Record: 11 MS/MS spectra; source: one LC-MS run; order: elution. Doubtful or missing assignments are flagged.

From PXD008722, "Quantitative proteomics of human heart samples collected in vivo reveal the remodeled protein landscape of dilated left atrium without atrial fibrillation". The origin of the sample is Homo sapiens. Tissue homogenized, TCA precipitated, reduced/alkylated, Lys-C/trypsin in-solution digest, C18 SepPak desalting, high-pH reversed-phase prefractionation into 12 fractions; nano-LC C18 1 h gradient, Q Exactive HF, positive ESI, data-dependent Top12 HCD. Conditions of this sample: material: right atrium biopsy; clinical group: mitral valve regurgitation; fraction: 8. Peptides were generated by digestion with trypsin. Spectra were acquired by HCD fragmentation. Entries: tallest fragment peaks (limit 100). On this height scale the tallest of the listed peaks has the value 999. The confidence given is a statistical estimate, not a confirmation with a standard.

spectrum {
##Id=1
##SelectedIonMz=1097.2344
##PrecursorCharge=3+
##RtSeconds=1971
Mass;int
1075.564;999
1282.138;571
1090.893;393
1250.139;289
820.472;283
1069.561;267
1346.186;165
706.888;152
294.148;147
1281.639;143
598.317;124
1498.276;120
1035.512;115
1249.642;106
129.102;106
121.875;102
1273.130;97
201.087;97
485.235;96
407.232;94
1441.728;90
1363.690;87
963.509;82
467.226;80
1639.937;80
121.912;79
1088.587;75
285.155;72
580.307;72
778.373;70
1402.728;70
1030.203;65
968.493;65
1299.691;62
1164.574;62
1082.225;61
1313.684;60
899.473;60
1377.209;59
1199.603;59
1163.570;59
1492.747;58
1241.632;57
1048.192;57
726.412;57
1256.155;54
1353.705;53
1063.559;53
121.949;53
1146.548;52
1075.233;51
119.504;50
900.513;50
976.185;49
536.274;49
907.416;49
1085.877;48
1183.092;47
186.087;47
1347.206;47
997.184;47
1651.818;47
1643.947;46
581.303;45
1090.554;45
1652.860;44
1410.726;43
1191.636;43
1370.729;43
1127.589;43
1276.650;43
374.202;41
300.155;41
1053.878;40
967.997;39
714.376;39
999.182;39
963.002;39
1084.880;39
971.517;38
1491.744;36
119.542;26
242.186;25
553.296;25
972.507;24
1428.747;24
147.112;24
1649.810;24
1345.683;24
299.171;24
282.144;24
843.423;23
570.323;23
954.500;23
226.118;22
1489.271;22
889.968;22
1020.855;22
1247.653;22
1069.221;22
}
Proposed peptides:
- EAVGQLKPTGKEDTQ[Deamidated]TLQSLQKENQELM[Oxidation]K with an M+1 precursor - 45%
- EAVGQLKPTGKEDTQTLQSLQKENQELM[Oxidation]K with an M+2 precursor - 40%
- EAVGQLKPTGKEDTQTLQ[Deamidated]SLQKENQELM[Oxidation]K with an M+1 precursor - 5%
Precursor neutral mass: 3288.681 Da (M+1 peak)
Fragment ions (best match):
ion	m/z
y(1)-18	129.102
y(1)	147.112
internal-GQ	186.087
b(2)	201.087
internal-LK	242.186
b(3)-18	282.144
internal-VGQ	285.155
y(2)	294.148
internal-GQL	299.171
b(3)	300.155
y(3)	407.232
b(5)-18	467.226
b(5)	485.235
y(4)	536.274
a(6)	570.323
b(6)-18	580.307
b(6)-17	581.303
b(6)	598.317
y(6)-64	714.376
b(7)	726.412
y(6)	778.373
y(7)-64	843.423
b(17)^2	899.473
y(7)	907.416
b(18)-18^2	954.500
b(18)^2	963.509
y(16)^2	968.493
y(8)-64	971.517
y(26)^3	997.184
y(27)^3	1030.203
y(8)	1035.512
y(28)^3	1053.878
b(20)^2	1063.559
precursor-64^3	1075.564
precursor-18^3	1090.893
b(21)^2	1127.589
y(9)-17	1146.548
y(9)	1163.570
y(9) iso1	1164.574
y(20)^2	1183.092
b(22)^2	1191.636
b(23)-17^2	1247.653
y(22)-64^2	1250.139
b(23)^2	1256.155
y(22)-18^2	1273.130
y(10)	1276.650
y(22)^2	1282.138
y(11)-64	1299.691
y(11)-18	1345.683
y(23)^2	1346.186
b(13)	1353.705
y(11)	1363.690
y(24)-64^2	1370.729
b(25)^2	1377.209
y(24)^2	1402.728
b(26)^2	1441.728
b(27)-18^2	1489.271
y(12)	1491.744
y(12) iso1	1492.747
b(27)^2	1498.276

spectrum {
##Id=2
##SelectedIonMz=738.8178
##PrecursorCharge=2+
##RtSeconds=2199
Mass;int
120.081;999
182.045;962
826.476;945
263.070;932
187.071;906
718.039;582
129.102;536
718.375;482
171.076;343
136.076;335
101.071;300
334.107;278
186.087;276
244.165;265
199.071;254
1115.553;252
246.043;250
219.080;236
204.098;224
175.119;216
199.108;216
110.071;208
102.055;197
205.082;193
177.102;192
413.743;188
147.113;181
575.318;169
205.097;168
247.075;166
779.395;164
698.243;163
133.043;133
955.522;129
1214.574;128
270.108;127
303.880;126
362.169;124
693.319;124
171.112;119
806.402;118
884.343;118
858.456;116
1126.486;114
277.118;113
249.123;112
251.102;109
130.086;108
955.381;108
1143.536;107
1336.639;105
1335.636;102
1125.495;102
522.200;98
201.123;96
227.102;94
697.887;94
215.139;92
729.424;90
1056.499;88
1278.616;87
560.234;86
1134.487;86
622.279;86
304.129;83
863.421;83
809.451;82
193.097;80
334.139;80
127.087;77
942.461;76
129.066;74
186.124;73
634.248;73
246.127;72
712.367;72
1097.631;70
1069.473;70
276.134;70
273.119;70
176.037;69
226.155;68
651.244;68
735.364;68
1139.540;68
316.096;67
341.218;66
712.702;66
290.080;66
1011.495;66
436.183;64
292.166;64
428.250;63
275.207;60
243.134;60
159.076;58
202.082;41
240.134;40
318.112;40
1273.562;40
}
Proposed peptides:
- DM[Oxidation]ASNYKELGFQ[Deamidated]G - 85%
- anything else - 15%
Bond coverage: 8 of 12; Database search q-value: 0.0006; Precursor neutral mass: 1475.621 Da
Fragment ions:
ion	m/z
immonium E	102.055
immonium F	120.081
immonium Y	136.076
y(2)-18	187.071
b(2)-64	199.071
y(2)	205.082
b(2)	263.070
b(3)-64	270.108
internal-ASN	273.119
b(3)-18	316.096
b(3)	334.107
y(3)-18	334.139
internal-KELG	428.250
internal-ASNY	436.183
b(6)-64	634.248
b(6)	698.243
y(7)	779.395
y(8)	942.461
b(8)	955.381
y(9)	1056.499
b(10)	1125.495
y(10)	1143.536
y(11)	1214.574

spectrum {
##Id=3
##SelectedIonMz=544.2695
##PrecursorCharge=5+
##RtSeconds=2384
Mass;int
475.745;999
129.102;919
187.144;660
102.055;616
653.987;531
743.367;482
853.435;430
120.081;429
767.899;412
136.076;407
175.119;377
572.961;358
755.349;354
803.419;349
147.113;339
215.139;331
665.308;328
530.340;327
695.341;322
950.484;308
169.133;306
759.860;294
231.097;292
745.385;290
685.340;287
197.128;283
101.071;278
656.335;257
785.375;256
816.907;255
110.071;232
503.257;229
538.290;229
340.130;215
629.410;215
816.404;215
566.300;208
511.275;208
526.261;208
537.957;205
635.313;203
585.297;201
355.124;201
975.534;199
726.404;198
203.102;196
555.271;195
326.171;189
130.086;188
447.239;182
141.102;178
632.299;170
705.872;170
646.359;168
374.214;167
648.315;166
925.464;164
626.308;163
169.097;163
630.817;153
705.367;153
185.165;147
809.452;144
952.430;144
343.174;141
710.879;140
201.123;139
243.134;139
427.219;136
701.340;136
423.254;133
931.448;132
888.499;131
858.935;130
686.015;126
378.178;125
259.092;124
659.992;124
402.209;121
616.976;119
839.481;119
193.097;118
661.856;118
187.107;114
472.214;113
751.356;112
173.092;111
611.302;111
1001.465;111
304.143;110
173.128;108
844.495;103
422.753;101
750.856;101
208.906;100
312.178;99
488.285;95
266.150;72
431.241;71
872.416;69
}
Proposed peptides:
- RM[Oxidation]PPGAEAGSVVLDDSPAPPAPFEHR with an M+1 precursor - 85%
- anything else - 15%
Bond coverage: 9 of 25; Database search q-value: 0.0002; Precursor neutral mass: 2716.311 Da (M+1 peak)
Fragment ions:
ion	m/z
immonium E	102.055
immonium H	110.071
immonium F	120.081
y(1)	175.119
internal-PAP	266.150
b(2)	304.143
y(2)	312.178
y(5)^2	343.174
b(7)^2	378.178
y(7)^2	427.219
y(8)^2	475.745
b(5)	555.271
b(6)	626.308
y(5)	685.340
b(7)	755.349
y(7)	853.435
y(8)	950.484
b(10)-18	952.430

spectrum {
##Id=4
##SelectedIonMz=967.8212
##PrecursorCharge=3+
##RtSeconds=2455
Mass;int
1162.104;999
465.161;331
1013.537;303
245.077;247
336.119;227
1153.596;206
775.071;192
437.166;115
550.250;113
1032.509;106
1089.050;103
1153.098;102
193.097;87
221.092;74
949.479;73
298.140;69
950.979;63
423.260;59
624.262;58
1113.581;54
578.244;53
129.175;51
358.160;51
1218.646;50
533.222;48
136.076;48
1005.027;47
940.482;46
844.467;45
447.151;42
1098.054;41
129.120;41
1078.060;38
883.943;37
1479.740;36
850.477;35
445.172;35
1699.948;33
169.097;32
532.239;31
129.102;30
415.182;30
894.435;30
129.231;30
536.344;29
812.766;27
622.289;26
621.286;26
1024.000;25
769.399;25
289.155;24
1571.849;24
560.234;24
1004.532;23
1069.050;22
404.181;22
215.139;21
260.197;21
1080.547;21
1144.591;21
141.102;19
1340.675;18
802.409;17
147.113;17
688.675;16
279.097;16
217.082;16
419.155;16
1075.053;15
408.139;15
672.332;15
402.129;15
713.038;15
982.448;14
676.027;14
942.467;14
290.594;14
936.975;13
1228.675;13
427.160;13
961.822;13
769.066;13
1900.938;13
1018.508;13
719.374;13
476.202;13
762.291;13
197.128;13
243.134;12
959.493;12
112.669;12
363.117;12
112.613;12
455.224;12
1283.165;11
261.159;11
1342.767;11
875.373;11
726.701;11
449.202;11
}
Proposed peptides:
- GYDEIPAEPNDKTEILRDGNHLYLK with an M+1 precursor - 99%
Bond coverage: 16 of 24; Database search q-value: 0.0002; Precursor neutral mass: 2900.442 Da (M+1 peak)
Fragment ions:
ion	m/z
y(1)-18	129.102
immonium Y	136.076
internal-PA-28	141.102
y(1)	147.113
internal-PA	169.097
a(2)	193.097
internal-EI-28	215.139
internal-DE-28	217.082
b(2)	221.092
internal-EI	243.134
internal-DE	245.077
y(2)	260.197
internal-YD	279.097
internal-PAE	298.140
b(3)	336.119
internal-DEI	358.160
internal-YDE	408.139
y(3)	423.260
a(4)	437.166
b(4)-18	447.151
internal-PNDK	455.224
b(4)	465.161
y(4)	536.344
a(5)	550.250
b(5)-18	560.234
b(5)	578.244
internal-PAEPND	624.262
y(7)	844.467
y(14)^2	850.477
b(8)	875.373
y(8)-17	942.467
y(8)	959.493
y(17)-18^2	1004.532
y(17)-17^2	1005.027
y(17)^2	1013.537
y(18)-18^2	1069.050
y(18)^2	1078.060
y(19)^2	1113.581
y(20)-18^2	1153.098
y(20)-17^2	1153.596
y(20)^2	1162.104
y(21)^2	1218.646
y(10)	1228.675
y(22)^2	1283.165
y(23)^2	1340.675
y(13)	1571.849
y(14)	1699.948

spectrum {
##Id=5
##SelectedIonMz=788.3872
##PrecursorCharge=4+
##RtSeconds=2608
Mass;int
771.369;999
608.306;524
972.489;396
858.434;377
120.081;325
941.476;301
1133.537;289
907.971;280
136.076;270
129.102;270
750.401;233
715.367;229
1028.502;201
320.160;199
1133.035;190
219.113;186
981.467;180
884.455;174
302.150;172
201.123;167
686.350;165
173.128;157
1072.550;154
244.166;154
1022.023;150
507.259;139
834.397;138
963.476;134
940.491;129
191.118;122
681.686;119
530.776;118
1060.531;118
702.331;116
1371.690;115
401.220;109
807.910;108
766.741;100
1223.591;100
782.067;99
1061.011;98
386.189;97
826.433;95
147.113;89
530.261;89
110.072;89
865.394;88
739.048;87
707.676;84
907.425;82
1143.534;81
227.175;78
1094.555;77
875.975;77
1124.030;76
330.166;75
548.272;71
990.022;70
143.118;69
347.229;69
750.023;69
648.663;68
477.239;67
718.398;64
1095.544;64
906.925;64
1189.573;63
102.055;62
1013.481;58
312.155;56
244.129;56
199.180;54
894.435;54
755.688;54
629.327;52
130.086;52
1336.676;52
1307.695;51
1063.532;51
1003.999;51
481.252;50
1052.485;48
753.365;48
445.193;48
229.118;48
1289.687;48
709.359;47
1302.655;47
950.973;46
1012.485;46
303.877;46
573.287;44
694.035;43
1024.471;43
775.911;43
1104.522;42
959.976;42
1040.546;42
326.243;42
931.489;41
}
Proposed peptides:
- LSEDKGGFFLEIHKTDTSDSGLYTC[Carbamidomethyl]TVK with an M+2 precursor - 99%
Bond coverage: 20 of 27; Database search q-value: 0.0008; Precursor neutral mass: 3149.520 Da (M+2 peak)
Fragment ions:
ion	m/z
immonium E	102.055
immonium H	110.072
immonium F	120.081
y(1)-18	129.102
y(1)-17	130.086
immonium Y	136.076
y(1)	147.113
a(2)	173.128
b(2)	201.123
internal-DK	244.129
b(3)-18	312.155
b(3)	330.166
y(3)	347.229
y(6)^2	386.189
b(4)	445.193
y(4)	507.259
b(5)	573.287
y(5)	608.306
b(19)^3	707.676
y(6)-18	753.365
b(21)^3	755.688
y(6)	771.369
b(8)	834.397
y(7)	884.455
y(16)^2	906.925
y(16)^2 iso1	907.425
y(8)	941.476
b(17)-18^2	950.973
b(17)^2	959.976
b(9)	981.467
y(27)^3	1012.485
y(9)	1028.502
b(19)^2	1061.011
b(10)	1094.555
b(20)^2	1104.522
b(21)-18^2	1124.030
b(21)^2	1133.035
b(21)^2 iso1	1133.537
y(10)	1143.534
b(22)^2	1189.573
b(11)	1223.591
b(12)	1336.676

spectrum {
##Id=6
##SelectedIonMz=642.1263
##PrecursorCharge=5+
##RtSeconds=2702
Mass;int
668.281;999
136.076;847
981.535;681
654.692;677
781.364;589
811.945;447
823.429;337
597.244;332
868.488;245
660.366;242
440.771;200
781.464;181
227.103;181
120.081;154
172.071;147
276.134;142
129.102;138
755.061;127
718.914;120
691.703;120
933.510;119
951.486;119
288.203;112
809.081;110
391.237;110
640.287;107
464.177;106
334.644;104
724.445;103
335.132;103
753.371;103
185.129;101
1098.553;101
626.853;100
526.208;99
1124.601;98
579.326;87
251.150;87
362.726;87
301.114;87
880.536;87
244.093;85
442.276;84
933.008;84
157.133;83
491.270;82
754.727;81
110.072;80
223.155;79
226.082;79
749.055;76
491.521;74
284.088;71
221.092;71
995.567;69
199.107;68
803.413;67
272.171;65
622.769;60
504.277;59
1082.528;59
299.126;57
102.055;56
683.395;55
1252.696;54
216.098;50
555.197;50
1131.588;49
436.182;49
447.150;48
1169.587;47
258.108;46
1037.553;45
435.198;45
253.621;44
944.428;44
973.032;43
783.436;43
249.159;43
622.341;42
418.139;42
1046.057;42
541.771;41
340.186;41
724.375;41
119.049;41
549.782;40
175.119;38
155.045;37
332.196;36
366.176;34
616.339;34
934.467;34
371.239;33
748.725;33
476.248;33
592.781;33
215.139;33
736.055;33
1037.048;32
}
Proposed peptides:
- HIDC[Carbamidomethyl]AAIYGNEPEIGEALKEDVGPGKAVPR with an M+1 precursor - 99%
Bond coverage: 25 of 29; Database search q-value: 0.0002; Precursor neutral mass: 3205.595 Da (M+1 peak)
Fragment ions:
ion	m/z
immonium E	102.055
immonium H	110.072
immonium Y	136.076
internal-AI-28	157.133
internal-GN	172.071
y(1)	175.119
internal-AI	185.129
internal-EP-28	199.107
internal-NE-28	216.098
internal-YG	221.092
a(2)	223.155
internal-NE-18	226.082
internal-EP	227.103
internal-NE	244.093
b(2)	251.150
internal-GEA	258.108
y(2)	272.171
b(5)^2	299.126
internal-GNE	301.114
b(6)^2	334.644
internal-YGN	335.132
internal-PEI	340.186
y(7)^2	362.726
b(3)	366.176
y(3)	371.239
y(8)^2	391.237
internal-DC[Carbamidomethyl]AA	418.139
y(9)^2	440.771
y(4)	442.276
internal-YGNE	464.177
b(4)	526.208
y(17)^3	579.326
b(5)	597.244
y(18)^3	622.341
b(11)^2	622.769
y(12)^2	626.853
a(6)	640.287
y(19)^3	654.692
b(6)	668.281
y(13)^2	683.395
y(14)^2	718.914
y(7)	724.445
a(7)	753.371
y(22)^3	754.727
y(22)^3 iso1	755.061
b(7)	781.364
y(8)	781.464
y(15)^2	783.436
y(23)^3	809.081
y(16)^2	811.945
y(17)^2	868.488
y(9)	880.536
y(18)^2	933.008
y(18)^2 iso1	933.510
b(8)	944.428
y(19)^2	981.535
y(10)	995.567
y(20)-18^2	1037.048
y(20)-18^2 iso1	1037.553
y(20)^2	1046.057
y(11)	1124.601
y(22)^2	1131.588
y(12)	1252.696

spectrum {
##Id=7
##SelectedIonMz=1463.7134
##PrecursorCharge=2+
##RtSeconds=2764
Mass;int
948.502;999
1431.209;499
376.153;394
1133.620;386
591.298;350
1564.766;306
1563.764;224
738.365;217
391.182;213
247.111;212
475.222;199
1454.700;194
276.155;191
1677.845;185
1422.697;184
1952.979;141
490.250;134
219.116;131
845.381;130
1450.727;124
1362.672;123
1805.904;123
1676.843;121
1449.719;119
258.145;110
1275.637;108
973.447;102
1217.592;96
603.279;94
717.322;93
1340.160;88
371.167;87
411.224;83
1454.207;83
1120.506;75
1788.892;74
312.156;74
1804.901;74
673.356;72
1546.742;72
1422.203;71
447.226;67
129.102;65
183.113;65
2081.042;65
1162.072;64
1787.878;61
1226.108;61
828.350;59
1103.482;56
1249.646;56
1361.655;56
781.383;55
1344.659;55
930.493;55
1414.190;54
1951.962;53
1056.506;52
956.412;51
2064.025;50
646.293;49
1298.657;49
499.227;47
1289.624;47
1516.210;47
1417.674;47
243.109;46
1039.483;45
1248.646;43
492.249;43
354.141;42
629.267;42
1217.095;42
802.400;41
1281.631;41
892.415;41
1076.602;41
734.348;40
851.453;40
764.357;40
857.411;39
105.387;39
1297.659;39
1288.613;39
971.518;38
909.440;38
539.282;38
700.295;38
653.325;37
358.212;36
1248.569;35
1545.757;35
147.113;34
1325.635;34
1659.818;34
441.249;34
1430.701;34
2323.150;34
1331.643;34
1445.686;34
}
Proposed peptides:
- M[Oxidation]VEVQNQQFQINSNDGKPLFTVDEK with an M+2 precursor - 99%
Bond coverage: 22 of 24; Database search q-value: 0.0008; Precursor neutral mass: 2925.412 Da (M+2 peak)
Fragment ions:
ion	m/z
y(1)-18	129.102
y(1)	147.113
b(2)-64	183.113
a(2)	219.116
internal-QN	243.109
b(2)	247.111
y(2)-18	258.145
y(2)	276.155
b(3)-64	312.156
internal-PLF	358.212
internal-QNQ	371.167
b(3)	376.153
y(3)	391.182
b(4)-64	411.224
a(4)	447.226
b(4)	475.222
y(4)	490.250
internal-QNQQ	499.227
b(5)-64	539.282
y(5)	591.298
b(5)	603.279
b(6)-64	653.325
internal-PLFTVD	673.356
b(6)-17	700.295
b(6)	717.322
y(6)	738.365
b(7)-64	781.383
b(7)-17	828.350
b(7)	845.381
y(7)	851.453
b(8)-64	909.440
y(8)-18	930.493
y(8)	948.502
b(8)-17	956.412
b(8)	973.447
b(9)-64	1056.506
y(9)	1076.602
b(9)-17	1103.482
b(9)	1120.506
y(10)	1133.620
y(21)-17^2	1217.095
y(21)-17^2 iso1	1217.592
b(10)	1248.569
y(11)	1248.646
y(11) iso1	1249.646
b(11)-64	1297.659
b(11)-64 iso1	1298.657
b(11)	1361.655
precursor-64^2	1430.701
precursor-64^2 iso1	1431.209
y(13)	1449.719
y(13) iso1	1450.727
y(14)-18	1545.757
y(14)-17	1546.742
y(14)	1563.764
y(14) iso1	1564.766
y(15)-17	1659.818
y(15)	1676.843
y(15) iso1	1677.845
y(16)-17	1787.878
y(16)-17 iso1	1788.892
y(16)	1804.901
y(16) iso1	1805.904
y(17)	1951.962
y(17) iso1	1952.979

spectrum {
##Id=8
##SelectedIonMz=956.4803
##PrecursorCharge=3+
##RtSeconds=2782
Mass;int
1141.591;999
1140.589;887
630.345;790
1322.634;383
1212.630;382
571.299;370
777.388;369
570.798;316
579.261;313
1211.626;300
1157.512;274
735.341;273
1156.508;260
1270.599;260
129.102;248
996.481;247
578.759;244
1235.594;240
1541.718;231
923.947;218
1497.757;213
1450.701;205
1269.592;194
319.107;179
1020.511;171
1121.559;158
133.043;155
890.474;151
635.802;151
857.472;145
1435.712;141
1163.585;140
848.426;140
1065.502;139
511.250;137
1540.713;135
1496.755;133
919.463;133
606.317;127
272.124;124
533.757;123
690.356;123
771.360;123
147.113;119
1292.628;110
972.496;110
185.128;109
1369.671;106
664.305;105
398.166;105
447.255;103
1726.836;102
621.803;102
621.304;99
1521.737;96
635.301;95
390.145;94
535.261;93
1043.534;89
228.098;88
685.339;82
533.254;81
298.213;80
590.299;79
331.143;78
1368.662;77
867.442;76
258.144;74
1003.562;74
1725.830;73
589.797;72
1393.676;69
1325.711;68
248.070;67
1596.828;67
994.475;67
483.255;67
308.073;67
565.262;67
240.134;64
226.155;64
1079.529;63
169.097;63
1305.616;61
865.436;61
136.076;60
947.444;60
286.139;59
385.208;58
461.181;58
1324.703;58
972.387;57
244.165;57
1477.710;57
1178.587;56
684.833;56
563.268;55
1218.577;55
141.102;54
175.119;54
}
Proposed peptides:
- LALVHDM[Oxidation]AEC[Carbamidomethyl]IVGDIAPADNIPKEEK with an M+3 precursor - 98%
Bond coverage: 15 of 25; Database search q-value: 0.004; Precursor neutral mass: 2866.419 Da (M+3 peak)
Fragment ions:
ion	m/z
y(1)-18	129.102
immonium C(cam)	133.043
y(1)	147.113
b(2)	185.128
internal-APA	240.134
y(2)-18	258.144
internal-VGD	272.124
internal-GDI	286.139
b(3)	298.213
internal-IVGD	385.208
internal-PADN	398.166
internal-PADNI	511.250
y(10)^2	570.798
y(10)^2 iso1	571.299
b(10)^2	578.759
b(10)^2 iso1	579.261
y(11)^2	606.317
y(5)	630.345
b(11)^2	635.301
b(11)^2 iso1	635.802
b(12)^2	684.833
b(12)^2 iso1	685.339
y(7)	857.472
b(8)	867.442
y(8)	972.496
b(9)	996.481
y(9)	1043.534
y(10)	1140.589
y(10) iso1	1141.591
b(10)	1156.508
b(10) iso1	1157.512
y(11)	1211.626
y(11) iso1	1212.630
b(11)	1269.592
b(11) iso1	1270.599
y(12)	1324.703
y(12) iso1	1325.711
b(12)	1368.662
b(12) iso1	1369.671
y(14)	1496.755
y(14) iso1	1497.757
b(14)	1540.713
b(14) iso1	1541.718

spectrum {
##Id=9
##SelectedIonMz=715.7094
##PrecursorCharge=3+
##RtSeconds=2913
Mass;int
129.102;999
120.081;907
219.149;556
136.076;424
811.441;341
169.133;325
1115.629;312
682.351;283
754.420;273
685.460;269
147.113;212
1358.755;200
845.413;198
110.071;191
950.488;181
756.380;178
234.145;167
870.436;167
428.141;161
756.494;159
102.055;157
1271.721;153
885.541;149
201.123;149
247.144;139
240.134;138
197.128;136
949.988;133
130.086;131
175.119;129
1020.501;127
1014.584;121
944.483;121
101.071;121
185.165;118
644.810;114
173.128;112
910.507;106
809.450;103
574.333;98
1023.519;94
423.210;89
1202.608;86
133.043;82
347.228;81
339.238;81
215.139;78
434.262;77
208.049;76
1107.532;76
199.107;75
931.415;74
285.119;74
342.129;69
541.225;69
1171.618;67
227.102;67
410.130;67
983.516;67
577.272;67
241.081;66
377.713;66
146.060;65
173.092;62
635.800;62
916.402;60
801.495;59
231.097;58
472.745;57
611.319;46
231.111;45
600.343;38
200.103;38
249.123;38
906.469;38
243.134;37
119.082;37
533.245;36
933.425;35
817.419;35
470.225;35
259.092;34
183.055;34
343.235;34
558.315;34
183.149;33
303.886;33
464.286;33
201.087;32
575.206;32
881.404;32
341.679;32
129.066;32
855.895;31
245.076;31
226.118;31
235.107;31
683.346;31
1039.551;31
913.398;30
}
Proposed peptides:
- VFSN[Ammonia-loss]GADLSGVTEEAPLKLSK - 70%
- anything else - 30%
Precursor neutral mass: 2144.106 Da
Fragment ions:
ion	m/z
immonium E	102.055
immonium F	120.081
y(1)-18	129.102
y(1)-17	130.086
y(1)	147.113
a(2)	219.149
y(2)	234.145
b(2)	247.144
internal-PLK	339.238
y(6)^2	343.235
y(3)	347.228
y(10)^2	558.315
y(6)	685.460
y(7)	756.494
y(8)	885.541
y(18)^2	906.469
b(10)-18	913.398
b(10)	931.415
y(19)^2	949.988
y(19)^2 iso1	950.488
y(9)	1014.584
y(20)^2	1023.519
y(10)	1115.629
y(12)	1271.721
y(13)	1358.755

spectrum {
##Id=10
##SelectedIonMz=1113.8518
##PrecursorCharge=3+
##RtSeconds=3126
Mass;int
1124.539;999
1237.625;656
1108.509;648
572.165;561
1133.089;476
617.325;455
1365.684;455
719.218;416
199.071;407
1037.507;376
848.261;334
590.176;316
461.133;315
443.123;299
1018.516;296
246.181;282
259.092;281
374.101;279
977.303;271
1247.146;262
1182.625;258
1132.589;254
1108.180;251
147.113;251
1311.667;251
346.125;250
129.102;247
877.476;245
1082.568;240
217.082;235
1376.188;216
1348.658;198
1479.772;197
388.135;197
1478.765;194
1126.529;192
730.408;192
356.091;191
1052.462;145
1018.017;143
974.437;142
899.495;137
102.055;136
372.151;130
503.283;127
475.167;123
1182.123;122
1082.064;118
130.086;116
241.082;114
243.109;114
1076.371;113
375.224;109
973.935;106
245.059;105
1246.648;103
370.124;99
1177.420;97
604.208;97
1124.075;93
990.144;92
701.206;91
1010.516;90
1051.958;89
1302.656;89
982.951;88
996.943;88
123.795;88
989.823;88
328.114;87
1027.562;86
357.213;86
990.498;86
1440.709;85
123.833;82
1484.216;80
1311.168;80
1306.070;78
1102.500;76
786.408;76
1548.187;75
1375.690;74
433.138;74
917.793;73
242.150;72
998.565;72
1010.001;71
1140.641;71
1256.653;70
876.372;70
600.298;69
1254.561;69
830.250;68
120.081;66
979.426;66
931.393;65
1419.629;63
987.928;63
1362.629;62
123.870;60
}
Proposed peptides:
- C[Pyro-carbamidomethyl]TESEEEEVTKGKENQLQLSC[Carbamidomethyl]FINQEVK - 75%
- anything else - 25%
Precursor neutral mass: 3338.534 Da
Fragment ions:
ion	m/z
immonium E	102.055
immonium F	120.081
y(1)-18	129.102
y(1)-17	130.086
y(1)	147.113
internal-ES-18	199.071
internal-ES	217.082
internal-EE-18	241.082
internal-QL	242.150
internal-NQ	243.109
b(2)	245.059
y(2)	246.181
internal-EE	259.092
internal-ESE-18	328.114
internal-ESE	346.125
b(3)-18	356.091
y(3)-18	357.213
internal-EEE-18	370.124
internal-ENQ	372.151
b(3)	374.101
y(3)	375.224
internal-EEE	388.135
a(4)	433.138
b(4)-18	443.123
b(4)	461.133
internal-ESEE	475.167
y(4)	503.283
b(5)-18	572.165
b(5)	590.176
y(5)-17	600.298
y(5)	617.325
b(6)-18	701.206
b(6)	719.218
y(6)	730.408
b(7)-18	830.250
b(7)	848.261
y(7)	877.476
b(16)^2	931.393
b(8)	977.303
b(17)-17^2	979.426
b(17)^2	987.928
y(17)^2	1018.017
y(17)^2 iso1	1018.516
y(8)	1037.507
b(18)^2	1051.958
b(18)^2 iso1	1052.462
b(9)	1076.371
y(18)^2	1082.064
y(18)^2 iso1	1082.568
precursor-17^3	1108.180
b(19)^2	1108.509
y(19)-17^2	1124.075
y(9)	1124.539
y(19)^2	1132.589
y(19)^2 iso1	1133.089
b(10)	1177.420
y(20)^2	1182.123
y(20)^2 iso1	1182.625
y(10)	1237.625
y(21)^2	1246.648
y(21)^2 iso1	1247.146
y(22)-17^2	1302.656
y(22)^2	1311.168
y(11)-17	1348.658
y(11)	1365.684
y(23)^2	1375.690
y(23)^2 iso1	1376.188
y(12)	1478.765
y(12) iso1	1479.772

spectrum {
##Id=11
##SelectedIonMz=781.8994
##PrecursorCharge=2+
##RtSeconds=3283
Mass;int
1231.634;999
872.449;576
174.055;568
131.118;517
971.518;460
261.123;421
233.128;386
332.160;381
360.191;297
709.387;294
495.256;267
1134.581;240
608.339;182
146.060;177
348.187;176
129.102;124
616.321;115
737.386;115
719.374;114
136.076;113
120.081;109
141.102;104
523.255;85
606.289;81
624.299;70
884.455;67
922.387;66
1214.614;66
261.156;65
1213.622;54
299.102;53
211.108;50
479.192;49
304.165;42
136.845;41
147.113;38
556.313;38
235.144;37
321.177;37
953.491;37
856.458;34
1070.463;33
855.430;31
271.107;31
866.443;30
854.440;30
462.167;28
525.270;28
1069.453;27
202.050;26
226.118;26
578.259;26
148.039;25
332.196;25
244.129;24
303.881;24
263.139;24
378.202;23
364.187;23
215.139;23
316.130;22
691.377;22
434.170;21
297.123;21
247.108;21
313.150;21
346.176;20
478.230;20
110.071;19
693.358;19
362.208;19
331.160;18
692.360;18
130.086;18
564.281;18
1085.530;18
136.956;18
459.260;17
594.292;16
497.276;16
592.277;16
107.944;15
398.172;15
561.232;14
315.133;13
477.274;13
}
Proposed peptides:
- IW[Dioxidation]PYVYTLFSNK - 90%
Bond coverage: 10 of 11; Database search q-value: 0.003; Precursor neutral mass: 1561.784 Da
Fragment ions:
ion	m/z
immonium F	120.081
y(1)-18	129.102
y(1)-17	130.086
immonium Y	136.076
y(1)	147.113
internal-TL	215.139
internal-PY-28	233.128
internal-YV-28	235.144
y(2)-17	244.129
internal-PY	261.123
y(2)	261.156
internal-YV	263.139
a(2)	304.165
internal-W[Dioxidation]P	316.130
y(3)-17	331.160
b(2)	332.160
internal-VYT-18	346.176
y(3)	348.187
internal-PYV	360.191
internal-TLF	362.208
internal-VYT	364.187
internal-YTL	378.202
y(4)-17	478.230
internal-W[Dioxidation]PY	479.192
y(4)	495.256
internal-PYVY	523.255
internal-YTLF	525.270
a(4)	564.281
internal-W[Dioxidation]PYV	578.259
b(4)	592.277
y(5)	608.339
y(10)^2	616.321
internal-PYVYT	624.299
y(6)-18	691.377
y(6)-17	692.360
y(6)	709.387
internal-PYVYTL	737.386
y(7)-18	854.440
y(7)-17	855.430
y(7)	872.449
y(8)	971.518
y(9)	1134.581
y(10)-18	1213.622
y(10)-17	1214.614
y(10)	1231.634